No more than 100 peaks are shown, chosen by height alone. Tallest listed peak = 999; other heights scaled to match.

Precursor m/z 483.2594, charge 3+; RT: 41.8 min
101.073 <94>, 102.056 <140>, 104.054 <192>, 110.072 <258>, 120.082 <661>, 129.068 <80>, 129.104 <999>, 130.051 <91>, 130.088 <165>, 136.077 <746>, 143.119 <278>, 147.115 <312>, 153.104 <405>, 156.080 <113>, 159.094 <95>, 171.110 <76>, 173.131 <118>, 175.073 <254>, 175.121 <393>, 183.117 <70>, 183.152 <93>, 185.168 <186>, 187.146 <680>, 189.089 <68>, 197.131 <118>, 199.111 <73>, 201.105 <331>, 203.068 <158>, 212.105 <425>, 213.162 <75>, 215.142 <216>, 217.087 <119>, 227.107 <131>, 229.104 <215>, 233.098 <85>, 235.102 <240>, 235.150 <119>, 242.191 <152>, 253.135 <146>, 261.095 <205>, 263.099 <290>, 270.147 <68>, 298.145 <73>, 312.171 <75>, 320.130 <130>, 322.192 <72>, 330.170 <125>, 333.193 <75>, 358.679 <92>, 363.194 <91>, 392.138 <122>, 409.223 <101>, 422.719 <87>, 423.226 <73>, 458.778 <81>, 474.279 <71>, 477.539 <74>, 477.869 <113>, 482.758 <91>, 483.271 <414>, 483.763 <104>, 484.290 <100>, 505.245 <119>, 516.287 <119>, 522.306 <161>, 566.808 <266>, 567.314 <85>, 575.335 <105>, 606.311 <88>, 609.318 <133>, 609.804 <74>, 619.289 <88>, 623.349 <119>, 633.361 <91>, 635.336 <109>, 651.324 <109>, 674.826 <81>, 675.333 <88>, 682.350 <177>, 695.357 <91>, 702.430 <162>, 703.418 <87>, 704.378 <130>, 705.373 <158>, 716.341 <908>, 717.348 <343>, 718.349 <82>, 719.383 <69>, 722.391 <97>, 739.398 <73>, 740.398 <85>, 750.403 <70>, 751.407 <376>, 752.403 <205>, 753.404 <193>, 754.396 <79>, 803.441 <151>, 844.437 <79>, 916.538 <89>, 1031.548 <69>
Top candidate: DSLTDLVEHYKK, probability 98%
Mass error: +14.4 ppm | Intensity explained: 25% | Backbone bonds with an ion: 8 of 11 | Source protein: Tyrosine-protein phosphatase non-receptor type 11 (PTPN11, Q06124) | Protein's organism: Homo sapiens | Observed mass: 1446.756 Da
Fragment assignments: 102.056 imm. E; 110.072 imm. H; 129.104 y(1)-H2O; 130.088 y(1)-NH3; 136.077 imm. Y; 147.115 y(1); 175.073 a(2); 203.068 b(2); 298.145 b(3)-H2O; 458.778 y(7) 2+; 516.287 y(8) 2+; 566.808 y(9) 2+; 567.314 y(9) 2+ isotope; 575.335 y(4); 623.349 y(10) 2+; 651.324 b(11) 2+; 704.378 y(5); 803.441 y(6); 916.538 y(7); 1031.548 y(8)

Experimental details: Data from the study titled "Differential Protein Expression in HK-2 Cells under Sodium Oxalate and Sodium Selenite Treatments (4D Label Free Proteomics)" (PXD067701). The sample is from Homo sapiens. Sample conditions: strain: HK-2; material: cells. The proteins were cleaved with trypsin. The fragmentation method was HCD, and the measurements were made on Q Exactive.